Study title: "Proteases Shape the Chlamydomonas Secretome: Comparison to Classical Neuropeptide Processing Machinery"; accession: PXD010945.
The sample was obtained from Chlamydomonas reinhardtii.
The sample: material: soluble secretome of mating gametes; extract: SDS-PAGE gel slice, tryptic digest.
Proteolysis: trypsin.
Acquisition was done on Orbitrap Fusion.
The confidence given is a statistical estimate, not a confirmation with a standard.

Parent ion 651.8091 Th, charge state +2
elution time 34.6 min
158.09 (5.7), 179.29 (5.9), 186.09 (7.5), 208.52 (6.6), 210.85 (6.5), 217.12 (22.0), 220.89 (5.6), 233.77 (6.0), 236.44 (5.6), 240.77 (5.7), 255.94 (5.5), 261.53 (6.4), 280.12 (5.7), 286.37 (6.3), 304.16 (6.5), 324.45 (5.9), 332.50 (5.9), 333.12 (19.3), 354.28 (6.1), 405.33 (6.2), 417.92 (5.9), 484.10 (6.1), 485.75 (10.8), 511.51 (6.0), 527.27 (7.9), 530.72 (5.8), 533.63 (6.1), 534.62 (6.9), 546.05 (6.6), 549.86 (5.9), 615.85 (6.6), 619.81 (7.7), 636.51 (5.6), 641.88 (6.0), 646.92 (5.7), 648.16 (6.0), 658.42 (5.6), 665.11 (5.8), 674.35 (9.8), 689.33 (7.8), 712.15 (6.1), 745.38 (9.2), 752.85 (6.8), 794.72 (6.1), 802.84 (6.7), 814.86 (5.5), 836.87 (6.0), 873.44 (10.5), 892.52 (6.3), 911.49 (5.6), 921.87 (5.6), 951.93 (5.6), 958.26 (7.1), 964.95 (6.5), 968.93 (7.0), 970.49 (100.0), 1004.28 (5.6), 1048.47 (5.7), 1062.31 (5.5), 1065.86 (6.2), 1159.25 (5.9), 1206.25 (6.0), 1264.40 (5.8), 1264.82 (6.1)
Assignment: NAM[+15.9949]PGAAAAVEER
ID confidence: 0.99
Mods: oxidation on M3; Formula: C52H87N17O20S; Calculated monoisotopic mass: 1301.6034 Da; Share of listed intensity explained: 35%; Backbone bonds with an ion: 6 of 12; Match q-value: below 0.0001; Organism: Chlamydomonas reinhardtii; Order taken from the database: N1-A2, G5-A6, A8-E11, E12-R13
Peak labels:
- 304.16: y2 +ER
- 674.35: y6
- 745.38: y7 +A
- 873.44: y9 +GA
- 970.49: y10 +P
- 485.75: y10^2
- 186.09: b2 +NA
- 333.12: b3 +M[+15.9949]
- 158.09: a2
- 619.81: prec-CH4SO^2